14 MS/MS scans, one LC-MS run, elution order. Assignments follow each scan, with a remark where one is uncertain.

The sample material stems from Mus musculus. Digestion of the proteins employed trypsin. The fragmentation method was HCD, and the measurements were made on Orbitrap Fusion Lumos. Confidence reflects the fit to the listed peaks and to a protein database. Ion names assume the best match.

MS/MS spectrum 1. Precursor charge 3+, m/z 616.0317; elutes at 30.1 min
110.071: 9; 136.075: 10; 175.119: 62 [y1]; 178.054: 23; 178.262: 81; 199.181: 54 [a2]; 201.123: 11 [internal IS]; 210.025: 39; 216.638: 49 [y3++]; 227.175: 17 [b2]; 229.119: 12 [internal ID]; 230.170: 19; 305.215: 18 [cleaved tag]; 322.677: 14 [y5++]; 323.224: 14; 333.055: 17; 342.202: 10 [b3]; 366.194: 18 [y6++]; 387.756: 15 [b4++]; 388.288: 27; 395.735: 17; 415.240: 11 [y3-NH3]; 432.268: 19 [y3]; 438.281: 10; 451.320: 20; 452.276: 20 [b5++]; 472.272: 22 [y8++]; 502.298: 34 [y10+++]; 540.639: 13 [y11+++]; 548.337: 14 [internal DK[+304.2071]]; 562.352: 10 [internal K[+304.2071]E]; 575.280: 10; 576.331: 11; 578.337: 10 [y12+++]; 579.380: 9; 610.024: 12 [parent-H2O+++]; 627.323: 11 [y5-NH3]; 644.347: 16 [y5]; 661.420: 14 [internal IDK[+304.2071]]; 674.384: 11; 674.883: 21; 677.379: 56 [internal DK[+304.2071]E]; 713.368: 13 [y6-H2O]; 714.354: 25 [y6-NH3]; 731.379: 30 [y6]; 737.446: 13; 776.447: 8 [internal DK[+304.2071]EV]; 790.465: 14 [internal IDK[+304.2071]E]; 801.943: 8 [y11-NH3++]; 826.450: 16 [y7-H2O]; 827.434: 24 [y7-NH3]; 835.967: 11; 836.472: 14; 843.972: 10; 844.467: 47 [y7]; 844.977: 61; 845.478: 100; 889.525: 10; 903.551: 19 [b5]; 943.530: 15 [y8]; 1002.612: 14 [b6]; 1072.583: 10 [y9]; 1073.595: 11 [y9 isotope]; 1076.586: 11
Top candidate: LIDK[+304.2071]EVISPDTRR
Chance of being right: 99%
Share of listed intensity explained: 58%

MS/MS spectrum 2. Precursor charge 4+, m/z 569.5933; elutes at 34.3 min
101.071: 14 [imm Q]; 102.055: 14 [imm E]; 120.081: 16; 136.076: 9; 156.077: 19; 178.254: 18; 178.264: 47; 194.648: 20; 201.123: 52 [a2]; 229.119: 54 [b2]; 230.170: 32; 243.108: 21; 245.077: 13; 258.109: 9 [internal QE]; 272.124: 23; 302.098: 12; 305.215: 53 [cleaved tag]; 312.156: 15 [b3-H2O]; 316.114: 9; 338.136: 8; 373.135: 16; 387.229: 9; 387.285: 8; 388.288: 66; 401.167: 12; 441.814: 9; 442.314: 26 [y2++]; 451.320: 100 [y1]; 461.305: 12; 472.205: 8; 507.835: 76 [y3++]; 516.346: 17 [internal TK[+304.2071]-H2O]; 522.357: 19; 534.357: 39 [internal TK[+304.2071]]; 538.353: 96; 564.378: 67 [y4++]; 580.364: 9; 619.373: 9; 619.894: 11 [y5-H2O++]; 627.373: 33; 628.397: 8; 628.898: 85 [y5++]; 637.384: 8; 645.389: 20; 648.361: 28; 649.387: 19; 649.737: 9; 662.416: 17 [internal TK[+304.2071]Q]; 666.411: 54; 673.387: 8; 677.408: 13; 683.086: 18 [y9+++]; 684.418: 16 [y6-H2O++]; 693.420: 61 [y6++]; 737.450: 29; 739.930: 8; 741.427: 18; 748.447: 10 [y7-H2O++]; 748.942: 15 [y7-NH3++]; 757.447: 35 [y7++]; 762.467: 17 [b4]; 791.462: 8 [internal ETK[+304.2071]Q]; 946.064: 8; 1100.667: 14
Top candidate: VETK[+304.2071]QEEIMK[+304.2071]K[+304.2071]
Chance of being right: 99%
Share of listed intensity explained: 51%

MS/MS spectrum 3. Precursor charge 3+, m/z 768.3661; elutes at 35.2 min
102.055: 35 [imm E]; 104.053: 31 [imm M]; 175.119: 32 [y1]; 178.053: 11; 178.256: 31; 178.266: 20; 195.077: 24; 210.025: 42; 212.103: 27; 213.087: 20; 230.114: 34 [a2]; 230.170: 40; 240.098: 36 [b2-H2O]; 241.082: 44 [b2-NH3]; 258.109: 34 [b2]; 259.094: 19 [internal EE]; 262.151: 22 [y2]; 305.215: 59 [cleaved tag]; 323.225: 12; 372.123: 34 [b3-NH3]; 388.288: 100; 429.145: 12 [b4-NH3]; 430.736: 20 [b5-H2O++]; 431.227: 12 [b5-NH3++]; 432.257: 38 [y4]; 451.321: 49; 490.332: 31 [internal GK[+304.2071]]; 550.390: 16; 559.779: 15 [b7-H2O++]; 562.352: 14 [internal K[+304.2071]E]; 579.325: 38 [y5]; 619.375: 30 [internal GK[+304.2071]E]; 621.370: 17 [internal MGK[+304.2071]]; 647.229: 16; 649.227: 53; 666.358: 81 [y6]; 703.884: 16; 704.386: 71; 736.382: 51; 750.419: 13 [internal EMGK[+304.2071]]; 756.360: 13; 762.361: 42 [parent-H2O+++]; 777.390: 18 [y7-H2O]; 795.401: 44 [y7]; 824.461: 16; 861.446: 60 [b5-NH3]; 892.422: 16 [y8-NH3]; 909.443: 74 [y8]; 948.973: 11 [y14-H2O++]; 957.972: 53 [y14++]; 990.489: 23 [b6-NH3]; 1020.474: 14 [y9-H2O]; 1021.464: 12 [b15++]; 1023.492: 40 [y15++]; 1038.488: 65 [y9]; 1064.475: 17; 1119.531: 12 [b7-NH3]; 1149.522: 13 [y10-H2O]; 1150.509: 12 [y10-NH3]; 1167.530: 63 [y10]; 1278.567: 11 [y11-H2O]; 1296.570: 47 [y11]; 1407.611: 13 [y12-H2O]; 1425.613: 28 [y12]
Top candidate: QEMGK[+304.2071]EEEENESFGLSR
Chance of being right: 99%
Share of listed intensity explained: 68%

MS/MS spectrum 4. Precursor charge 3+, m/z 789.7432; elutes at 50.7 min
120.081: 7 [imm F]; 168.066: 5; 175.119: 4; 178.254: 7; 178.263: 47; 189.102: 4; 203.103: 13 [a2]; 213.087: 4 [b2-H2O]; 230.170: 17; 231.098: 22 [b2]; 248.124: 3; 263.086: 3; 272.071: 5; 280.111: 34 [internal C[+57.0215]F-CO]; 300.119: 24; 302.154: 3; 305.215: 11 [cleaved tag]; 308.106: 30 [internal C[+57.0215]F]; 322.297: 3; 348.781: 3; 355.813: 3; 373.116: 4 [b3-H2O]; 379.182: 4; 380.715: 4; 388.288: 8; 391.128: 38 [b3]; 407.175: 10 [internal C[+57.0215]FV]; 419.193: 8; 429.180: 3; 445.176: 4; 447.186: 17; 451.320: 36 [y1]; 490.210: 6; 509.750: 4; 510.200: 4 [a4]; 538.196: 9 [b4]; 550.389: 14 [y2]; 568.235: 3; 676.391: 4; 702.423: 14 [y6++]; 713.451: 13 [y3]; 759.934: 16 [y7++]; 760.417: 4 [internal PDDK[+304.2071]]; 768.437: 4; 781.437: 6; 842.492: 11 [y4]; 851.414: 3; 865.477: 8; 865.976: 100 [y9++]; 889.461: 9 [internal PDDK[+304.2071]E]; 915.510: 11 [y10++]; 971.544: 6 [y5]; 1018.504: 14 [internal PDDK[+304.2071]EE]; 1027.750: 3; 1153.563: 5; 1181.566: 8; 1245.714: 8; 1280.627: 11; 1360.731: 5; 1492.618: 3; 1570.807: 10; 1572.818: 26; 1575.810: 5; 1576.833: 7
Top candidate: TEC[+57.0215]FVPDDK[+304.2071]EEYVK[+304.2071]
Chance of being right: 99%
Share of listed intensity explained: 59%

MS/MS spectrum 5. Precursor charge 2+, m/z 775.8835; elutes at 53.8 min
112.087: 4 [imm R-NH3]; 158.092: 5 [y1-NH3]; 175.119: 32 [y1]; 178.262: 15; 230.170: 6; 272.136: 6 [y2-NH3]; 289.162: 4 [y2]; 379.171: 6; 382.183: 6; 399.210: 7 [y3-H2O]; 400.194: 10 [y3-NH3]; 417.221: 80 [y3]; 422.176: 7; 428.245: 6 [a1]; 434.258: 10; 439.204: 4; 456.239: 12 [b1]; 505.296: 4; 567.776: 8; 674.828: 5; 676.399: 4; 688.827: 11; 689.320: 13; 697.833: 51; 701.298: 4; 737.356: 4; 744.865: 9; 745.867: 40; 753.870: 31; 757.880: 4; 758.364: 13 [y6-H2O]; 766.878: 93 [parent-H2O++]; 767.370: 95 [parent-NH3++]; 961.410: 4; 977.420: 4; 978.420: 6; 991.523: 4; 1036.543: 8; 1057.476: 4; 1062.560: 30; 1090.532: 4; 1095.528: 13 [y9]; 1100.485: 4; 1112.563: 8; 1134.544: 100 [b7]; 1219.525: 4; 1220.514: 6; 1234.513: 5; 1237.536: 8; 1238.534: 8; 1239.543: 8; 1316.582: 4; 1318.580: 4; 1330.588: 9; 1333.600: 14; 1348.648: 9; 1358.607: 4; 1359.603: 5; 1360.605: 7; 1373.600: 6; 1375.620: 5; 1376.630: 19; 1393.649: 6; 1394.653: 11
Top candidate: [+304.2071]-EAFTIMDQNR + a sodium ion in place of a proton (+21.982 Da) (site open)
Chance of being right: 40%

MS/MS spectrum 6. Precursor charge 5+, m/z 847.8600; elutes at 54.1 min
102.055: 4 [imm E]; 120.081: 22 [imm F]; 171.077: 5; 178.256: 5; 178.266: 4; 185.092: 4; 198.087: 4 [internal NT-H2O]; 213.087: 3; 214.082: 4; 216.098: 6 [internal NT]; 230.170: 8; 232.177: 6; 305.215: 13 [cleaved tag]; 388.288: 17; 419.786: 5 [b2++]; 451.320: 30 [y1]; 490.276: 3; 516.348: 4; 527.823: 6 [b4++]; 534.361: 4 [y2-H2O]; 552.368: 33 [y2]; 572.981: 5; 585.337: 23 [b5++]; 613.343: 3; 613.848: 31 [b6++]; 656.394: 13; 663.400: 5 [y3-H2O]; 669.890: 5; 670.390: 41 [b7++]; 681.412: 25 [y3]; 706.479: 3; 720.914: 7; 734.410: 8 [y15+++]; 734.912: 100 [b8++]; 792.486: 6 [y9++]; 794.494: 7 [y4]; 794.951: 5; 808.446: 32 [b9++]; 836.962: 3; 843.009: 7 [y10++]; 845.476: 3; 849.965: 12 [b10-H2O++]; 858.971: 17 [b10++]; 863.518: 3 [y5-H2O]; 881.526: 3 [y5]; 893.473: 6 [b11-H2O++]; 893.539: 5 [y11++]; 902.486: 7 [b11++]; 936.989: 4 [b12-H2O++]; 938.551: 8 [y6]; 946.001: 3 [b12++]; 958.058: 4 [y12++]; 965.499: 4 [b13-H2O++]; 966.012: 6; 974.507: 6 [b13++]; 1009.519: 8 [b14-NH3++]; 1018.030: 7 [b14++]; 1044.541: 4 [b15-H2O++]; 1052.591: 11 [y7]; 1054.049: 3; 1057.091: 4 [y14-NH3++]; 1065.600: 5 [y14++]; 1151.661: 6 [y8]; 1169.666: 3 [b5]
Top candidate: [+304.2071]-TK[+304.2071]SEN[+0.9840]GLEFTSSGSANTETTK[+304.2071]VNGSLETK[+304.2071]
Chance of being right: 98%
Share of listed intensity explained: 82%

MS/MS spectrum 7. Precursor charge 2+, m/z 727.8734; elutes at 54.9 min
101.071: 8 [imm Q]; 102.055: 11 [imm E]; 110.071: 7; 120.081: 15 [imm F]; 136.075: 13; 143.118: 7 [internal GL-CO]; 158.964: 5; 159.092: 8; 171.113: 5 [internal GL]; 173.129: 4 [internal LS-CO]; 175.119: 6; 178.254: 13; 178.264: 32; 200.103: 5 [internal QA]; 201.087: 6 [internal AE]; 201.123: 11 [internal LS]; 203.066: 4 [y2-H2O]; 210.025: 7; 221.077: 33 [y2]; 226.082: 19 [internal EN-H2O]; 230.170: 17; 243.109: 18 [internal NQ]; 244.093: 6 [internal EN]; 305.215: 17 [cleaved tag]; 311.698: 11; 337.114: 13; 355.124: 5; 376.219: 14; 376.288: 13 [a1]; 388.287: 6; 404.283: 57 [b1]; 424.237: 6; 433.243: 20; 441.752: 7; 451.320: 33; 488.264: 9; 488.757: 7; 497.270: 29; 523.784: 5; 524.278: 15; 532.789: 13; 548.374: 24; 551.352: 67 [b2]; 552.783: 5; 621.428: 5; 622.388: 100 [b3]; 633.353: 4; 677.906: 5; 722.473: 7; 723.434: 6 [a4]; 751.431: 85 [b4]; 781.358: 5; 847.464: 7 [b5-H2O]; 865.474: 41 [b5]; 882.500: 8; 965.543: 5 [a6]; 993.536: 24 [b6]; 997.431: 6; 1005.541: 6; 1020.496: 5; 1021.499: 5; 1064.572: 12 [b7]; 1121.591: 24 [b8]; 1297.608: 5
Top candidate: [+304.2071]-VFAENQAGLSD
Chance of being right: 99%
Share of listed intensity explained: 61%

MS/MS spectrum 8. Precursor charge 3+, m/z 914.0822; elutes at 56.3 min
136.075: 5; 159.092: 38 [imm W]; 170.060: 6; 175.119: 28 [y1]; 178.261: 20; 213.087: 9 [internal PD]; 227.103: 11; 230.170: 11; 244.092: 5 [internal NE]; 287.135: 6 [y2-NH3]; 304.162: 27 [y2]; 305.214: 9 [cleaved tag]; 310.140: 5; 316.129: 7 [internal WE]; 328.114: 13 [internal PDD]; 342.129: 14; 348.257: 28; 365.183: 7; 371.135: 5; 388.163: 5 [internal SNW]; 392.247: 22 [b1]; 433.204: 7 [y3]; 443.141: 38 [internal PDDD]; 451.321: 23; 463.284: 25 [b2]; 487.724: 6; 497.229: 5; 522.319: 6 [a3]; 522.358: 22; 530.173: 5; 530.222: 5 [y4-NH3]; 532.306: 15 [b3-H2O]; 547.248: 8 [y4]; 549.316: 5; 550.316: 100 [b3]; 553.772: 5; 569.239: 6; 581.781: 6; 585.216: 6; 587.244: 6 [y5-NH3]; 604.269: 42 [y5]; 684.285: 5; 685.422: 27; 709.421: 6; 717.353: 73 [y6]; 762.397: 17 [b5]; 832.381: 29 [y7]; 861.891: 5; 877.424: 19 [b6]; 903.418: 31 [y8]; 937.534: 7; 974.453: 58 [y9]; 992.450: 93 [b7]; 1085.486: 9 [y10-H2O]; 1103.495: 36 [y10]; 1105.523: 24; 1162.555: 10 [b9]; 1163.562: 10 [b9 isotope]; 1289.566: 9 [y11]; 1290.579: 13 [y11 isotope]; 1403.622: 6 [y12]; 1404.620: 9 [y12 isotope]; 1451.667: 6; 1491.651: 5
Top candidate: [+304.2071]-SASPDDDLGSSNWEAADLGNEER with an M+1 precursor
Chance of being right: 80%
Other possibilities: [+304.2071]-SASPDDDLGSSN[+0.9840]WEAADLGNEER - 5%

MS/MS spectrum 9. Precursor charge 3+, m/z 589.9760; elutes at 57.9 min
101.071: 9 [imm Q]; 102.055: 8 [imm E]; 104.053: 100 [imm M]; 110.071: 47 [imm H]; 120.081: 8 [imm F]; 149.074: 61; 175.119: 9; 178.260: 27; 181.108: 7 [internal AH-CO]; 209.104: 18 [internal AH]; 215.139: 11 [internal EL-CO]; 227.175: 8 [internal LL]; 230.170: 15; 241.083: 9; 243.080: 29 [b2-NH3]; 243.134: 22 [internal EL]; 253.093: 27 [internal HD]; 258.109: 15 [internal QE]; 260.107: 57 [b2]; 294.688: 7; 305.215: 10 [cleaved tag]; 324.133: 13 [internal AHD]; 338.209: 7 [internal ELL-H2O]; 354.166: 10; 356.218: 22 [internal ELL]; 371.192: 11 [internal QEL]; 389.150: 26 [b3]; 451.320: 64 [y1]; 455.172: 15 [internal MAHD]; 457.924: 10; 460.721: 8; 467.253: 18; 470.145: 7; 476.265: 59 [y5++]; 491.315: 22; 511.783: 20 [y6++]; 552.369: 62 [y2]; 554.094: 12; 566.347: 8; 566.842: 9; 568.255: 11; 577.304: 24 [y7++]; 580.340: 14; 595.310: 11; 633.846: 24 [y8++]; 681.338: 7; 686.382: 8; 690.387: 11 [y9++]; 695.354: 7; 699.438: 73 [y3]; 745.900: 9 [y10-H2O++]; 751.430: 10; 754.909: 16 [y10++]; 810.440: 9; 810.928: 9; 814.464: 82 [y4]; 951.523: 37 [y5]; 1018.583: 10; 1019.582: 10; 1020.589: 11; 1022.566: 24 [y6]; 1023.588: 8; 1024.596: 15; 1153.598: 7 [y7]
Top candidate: MQELLMAHDFTK[+304.2071]
Chance of being right: 99%
Share of listed intensity explained: 73%

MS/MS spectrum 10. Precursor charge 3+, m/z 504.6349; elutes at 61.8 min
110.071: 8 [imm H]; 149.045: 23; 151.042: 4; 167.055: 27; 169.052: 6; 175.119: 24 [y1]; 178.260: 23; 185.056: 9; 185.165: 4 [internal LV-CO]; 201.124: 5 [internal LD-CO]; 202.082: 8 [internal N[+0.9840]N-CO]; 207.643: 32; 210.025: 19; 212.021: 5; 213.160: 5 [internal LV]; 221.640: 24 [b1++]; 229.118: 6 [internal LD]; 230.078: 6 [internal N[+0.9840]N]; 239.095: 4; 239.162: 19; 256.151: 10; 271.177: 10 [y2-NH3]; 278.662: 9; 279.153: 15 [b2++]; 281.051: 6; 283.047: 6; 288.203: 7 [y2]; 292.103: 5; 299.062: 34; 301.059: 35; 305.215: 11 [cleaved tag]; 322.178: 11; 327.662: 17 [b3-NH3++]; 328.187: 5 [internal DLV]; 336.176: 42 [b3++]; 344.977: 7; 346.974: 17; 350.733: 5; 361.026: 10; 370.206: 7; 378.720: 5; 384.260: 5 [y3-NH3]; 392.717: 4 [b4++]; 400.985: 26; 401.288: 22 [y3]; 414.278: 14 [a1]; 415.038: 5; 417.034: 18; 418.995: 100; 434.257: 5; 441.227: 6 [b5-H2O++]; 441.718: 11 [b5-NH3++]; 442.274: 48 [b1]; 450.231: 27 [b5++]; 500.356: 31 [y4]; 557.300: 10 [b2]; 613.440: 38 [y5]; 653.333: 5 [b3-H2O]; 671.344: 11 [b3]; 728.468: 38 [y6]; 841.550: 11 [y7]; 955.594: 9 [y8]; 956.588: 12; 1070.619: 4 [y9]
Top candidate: [+304.2071]-HN[+0.9840]NLDLVIIR
Chance of being right: 95%
Share of listed intensity explained: 49%

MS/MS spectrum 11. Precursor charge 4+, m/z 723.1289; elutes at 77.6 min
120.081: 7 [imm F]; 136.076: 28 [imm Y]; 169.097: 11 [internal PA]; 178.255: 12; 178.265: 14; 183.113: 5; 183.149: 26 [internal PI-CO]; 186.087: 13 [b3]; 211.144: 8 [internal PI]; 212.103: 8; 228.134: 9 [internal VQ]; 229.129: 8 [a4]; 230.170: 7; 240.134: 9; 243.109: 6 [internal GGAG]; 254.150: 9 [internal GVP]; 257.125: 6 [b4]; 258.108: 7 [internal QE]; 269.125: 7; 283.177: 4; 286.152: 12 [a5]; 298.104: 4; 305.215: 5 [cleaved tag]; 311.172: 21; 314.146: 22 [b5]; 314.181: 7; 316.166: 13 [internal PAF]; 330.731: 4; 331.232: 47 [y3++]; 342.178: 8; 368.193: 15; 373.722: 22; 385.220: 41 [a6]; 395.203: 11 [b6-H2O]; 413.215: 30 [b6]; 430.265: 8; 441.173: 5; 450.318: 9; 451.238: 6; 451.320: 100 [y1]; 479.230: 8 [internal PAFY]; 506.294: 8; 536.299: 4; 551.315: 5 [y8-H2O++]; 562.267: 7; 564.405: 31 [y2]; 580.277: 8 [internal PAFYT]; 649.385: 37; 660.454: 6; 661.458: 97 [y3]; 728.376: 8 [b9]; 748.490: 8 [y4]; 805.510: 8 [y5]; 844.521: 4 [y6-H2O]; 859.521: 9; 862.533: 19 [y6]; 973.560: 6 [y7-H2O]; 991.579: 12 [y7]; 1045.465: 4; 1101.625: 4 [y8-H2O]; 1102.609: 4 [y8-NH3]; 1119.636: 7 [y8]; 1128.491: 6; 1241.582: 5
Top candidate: AGGAGVPAFYTSTGYGTLVQEGGSPIK[+304.2071]
Chance of being right: 99%
Share of listed intensity explained: 71%

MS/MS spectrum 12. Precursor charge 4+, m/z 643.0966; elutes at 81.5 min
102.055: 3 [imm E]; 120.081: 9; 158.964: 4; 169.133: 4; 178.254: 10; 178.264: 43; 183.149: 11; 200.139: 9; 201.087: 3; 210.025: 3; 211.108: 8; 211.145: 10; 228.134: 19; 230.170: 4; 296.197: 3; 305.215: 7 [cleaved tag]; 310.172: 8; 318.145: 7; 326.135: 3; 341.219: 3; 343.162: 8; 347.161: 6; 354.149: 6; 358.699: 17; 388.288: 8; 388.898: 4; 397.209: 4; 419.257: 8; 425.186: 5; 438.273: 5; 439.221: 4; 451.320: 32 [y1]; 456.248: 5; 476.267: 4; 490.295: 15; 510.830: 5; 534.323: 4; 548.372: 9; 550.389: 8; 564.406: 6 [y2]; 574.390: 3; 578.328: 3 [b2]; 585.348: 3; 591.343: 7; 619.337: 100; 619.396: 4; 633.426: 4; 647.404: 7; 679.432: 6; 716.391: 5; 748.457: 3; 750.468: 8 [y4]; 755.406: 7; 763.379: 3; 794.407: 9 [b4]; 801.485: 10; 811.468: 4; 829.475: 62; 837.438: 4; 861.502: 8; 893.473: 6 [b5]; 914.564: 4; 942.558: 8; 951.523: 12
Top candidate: [+304.2071]-IC[+57.0215]SEVLQMEPDNVN[+0.9840]ALK[+304.2071]
Chance of being right: 45%

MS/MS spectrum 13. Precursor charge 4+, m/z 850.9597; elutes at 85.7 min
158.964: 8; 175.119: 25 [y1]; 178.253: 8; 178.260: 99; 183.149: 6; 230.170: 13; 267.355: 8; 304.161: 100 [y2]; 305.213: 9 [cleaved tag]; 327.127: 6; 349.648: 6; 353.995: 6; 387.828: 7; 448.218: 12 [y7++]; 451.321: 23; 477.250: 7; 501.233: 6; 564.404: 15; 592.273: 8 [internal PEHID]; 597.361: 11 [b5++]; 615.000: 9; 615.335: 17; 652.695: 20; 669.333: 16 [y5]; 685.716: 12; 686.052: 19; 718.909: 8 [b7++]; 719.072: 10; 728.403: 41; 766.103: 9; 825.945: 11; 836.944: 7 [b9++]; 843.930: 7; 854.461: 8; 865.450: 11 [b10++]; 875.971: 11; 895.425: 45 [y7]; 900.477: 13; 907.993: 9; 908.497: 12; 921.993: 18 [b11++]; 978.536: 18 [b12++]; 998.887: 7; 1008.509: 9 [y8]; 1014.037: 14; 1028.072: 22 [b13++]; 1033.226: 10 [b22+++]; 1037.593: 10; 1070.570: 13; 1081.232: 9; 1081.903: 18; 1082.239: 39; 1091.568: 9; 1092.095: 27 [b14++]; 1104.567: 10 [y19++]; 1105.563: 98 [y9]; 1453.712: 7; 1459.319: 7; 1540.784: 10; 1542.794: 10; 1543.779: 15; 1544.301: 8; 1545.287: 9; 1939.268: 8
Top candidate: [+304.2071]-K[+304.2071]LNNDENVDGLLVQLPLPEHIDER with a sodium ion in place of a proton (+21.982 Da) (unlocalised)
Chance of being right: 90%

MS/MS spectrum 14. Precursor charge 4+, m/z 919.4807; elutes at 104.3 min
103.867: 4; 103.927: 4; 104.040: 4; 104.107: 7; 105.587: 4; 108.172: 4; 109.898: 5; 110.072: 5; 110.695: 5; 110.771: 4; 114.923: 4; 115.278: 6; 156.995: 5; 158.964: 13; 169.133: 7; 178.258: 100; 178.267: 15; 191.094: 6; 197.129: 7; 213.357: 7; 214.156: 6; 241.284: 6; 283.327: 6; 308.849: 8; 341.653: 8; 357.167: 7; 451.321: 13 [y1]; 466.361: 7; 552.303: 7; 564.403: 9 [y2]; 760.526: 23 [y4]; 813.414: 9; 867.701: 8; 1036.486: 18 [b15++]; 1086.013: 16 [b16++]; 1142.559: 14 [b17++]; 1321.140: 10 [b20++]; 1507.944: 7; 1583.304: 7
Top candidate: [+304.2071]-TC[+57.0215]GDVLDNLRGDC[+57.0215]YQVLIEDC[+57.0215]IPVLK[+304.2071] with an M+1 precursor
Chance of being right: 90%
Share of listed intensity explained: 26%